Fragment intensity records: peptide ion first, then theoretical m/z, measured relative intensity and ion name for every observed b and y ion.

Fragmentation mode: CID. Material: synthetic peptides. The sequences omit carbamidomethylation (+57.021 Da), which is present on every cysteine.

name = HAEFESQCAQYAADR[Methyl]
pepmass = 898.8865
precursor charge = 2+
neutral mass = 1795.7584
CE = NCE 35
         m/z  intensidade   atribuição
--------------------------------------
     338.146          110           b3
     375.199          140           y3
     446.236          180           y4
     485.214          100           b4
     495.193           20         b8^2
     592.262           30        y10^2
     594.741           40        b10^2
     609.299          430           y5
     614.257          310           b5
     656.783           90        y11^2
     676.272           20        b11^2
     701.289          200           b6
     711.791           50        b12^2
     730.317          100        y12^2
     737.358          240           y6
     747.309           20        b13^2
     794.838           50        y13^2
     804.823           40        b14^2
     808.395          380           y7
     829.348          380           b7
     830.357           80        y14^2
     968.425          849           y8
     989.378          190           b8
    1060.415          160           b9
    1096.484          300           y9
    1183.516          999          y10
    1188.474          450          b10
    1312.559          669          y11
    1351.537          200          b11
    1422.574          240          b12
    1459.627          729          y12
    1493.611          100          b13
    1588.670          869          y13
    1608.638          290          b14
    1659.707          220          y14

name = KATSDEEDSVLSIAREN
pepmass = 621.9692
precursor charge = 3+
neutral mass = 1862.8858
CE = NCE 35
         m/z  intensidade   atribuição
--------------------------------------
     262.103           38           y2
     401.725          115         y7^2
     418.204          307           y3
     489.242          884           y4
     531.733           77        b10^2
     588.275          461        b11^2
     602.326          192           y5
     632.289          154           b6
     688.333          269        b13^2
     689.358          615           y6
     723.852          346        b14^2
     761.331          192           b7
     782.360          346        y14^2
     801.902          730        b15^2
     802.442          653           y7
     866.423          653        b16^2
     868.403          999        y16^2
    1062.459          115          b10

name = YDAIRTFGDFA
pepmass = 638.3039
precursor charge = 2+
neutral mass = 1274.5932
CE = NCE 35
         m/z  intensidade   atribuição
--------------------------------------
     237.123          270           y2
     279.098          283           b2
     350.135          310           b3
     352.150           40           y3
     407.198           27         y7^2
     409.172           95           y4
     462.732           67         b8^2
     463.219          203           b4
     463.740           54         y8^2
     499.259          135         y9^2
     520.246          270         b9^2
     556.240          203           y5
     556.772           95        y10^2
     593.780          999        b10^2
     619.320          432           b5
     657.288          189           y6
     720.367          297           b6
     813.389          851           y7
     867.436          594           b7
     924.457          230           b8
     926.473          216           y8
     997.510          459           y9
    1039.484          851           b9
    1112.537           67          y10
    1186.553           27          b10

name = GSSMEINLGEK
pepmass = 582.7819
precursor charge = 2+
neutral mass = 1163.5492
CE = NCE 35
         m/z  intensidade   atribuição
--------------------------------------
     232.093           35           b3
     276.155          105           y2
     333.177          333           y3
     363.133           70           b4
     446.261          228           y4
     467.239          123         y8^2
     492.176          315           b5
     510.755          754         y9^2
     554.271           70        y10^2
     560.304          894           y5
     605.260          280           b6
     673.388          964           y6
     719.303          105           b7
     802.430          999           y7
     832.387          175           b8
     889.408          123           b9
     933.471          245           y8
    1018.451          158          b10
    1020.503          123           y9

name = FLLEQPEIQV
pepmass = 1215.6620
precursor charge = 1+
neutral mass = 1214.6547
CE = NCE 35
         m/z  intensidade   atribuição
--------------------------------------
     488.271           20           y4
     503.286           80           b4
     585.324          619           y5
     631.345          110           b5
     713.383          160           y6
     728.398           80           b6
     842.425          280           y7
     857.440          220           b7
     955.509          120           y8
     970.524          999           b8
    1068.594           20           y9
    1098.583          599           b9

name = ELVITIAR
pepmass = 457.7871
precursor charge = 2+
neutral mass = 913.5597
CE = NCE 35
         m/z  intensidade   atribuição
--------------------------------------
     175.119          243           y1
     243.134          200           b2
     246.156          913           y2
     287.190           71         y5^2
     336.724          200         y6^2
     342.202          300           b3
     359.240          614           y3
     393.266           29         y7^2
     460.288           29           y4
     556.334           43           b5
     573.372          999           y5
     672.440          400           y6
     740.455           14           b7
     785.524           71           y7